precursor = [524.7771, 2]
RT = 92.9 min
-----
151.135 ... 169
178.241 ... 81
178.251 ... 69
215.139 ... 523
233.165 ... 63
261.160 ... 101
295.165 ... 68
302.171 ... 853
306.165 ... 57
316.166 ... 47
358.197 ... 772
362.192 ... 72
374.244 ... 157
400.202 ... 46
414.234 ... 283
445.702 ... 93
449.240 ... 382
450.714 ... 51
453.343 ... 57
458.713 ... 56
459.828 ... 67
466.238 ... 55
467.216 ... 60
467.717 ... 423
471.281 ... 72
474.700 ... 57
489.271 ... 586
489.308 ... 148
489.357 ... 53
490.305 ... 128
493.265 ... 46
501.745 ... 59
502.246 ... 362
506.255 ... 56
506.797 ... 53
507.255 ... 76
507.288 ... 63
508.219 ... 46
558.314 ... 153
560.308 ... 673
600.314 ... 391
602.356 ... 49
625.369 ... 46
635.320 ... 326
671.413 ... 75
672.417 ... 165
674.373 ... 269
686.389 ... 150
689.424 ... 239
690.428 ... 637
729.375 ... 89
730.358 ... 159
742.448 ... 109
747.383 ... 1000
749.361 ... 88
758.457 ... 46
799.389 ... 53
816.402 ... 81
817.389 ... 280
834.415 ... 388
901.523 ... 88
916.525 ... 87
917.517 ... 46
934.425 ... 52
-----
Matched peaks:
y(2) +PV	215.139
y(3) +S	302.171
y(4) +F	449.240
y(5) +W	635.320
y(6) +N	749.361
b(4)	414.234
b(5) +W	600.314
b(6) +F	747.383
b(7) +S	834.415
b(6)-18	729.375
b(6)-17	730.358
b(7)-18	816.402
b(7)-17	817.389
Best candidate: SVLNWFSPV
Match probability: 99%
Molecular formula: C51H73N11O13 | Monoisotopic mass: 1047.5389 Da | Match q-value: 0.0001 | Taxon: Homo sapiens | Precursor neutral mass: 1047.540 Da
Probable second peptide in the scan: IYLVSIPEL, charge 2, m/z 523.81; its peaks: y(3) 358.197, y(4) 471.281, b(4) 489.308, y(5) 558.314, b(6) 689.424

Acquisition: This one is from Homo sapiens. Conditions of this sample: material: CD34-enriched hematopoietic progenitor cells from mobilized blood; clinical group: benign (no hematological malignancy); extract: HLA class I peptides (W6/32 immunoaffinity); method: nano-LC-MS/MS, Orbitrap Fusion Lumos, CID, positive. Digestion enzyme: none used. These are CID spectra.